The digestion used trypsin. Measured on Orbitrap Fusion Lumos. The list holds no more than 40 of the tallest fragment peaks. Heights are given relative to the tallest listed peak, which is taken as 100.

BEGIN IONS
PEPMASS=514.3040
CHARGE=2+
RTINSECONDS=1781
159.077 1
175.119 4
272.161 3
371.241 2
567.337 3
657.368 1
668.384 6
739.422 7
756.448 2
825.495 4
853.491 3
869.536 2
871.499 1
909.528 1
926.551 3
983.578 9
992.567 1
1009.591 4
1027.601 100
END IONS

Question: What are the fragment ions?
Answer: 159.077 -> b2, 175.119 -> y1, 272.161 -> b3, 371.241 -> y3, 567.337 -> y5-NH3, 657.368 -> b7, 668.384 -> y6-NH3, 739.422 -> y7-NH3, 756.448 -> y7, 825.495 -> a9, 853.491 -> b9, 869.536 -> y8, 909.528 -> y9-NH3, 926.551 -> y9, 1027.601 -> p

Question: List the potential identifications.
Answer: TGLATGRPVR, secure, 99%

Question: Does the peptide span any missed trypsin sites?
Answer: No site was missed.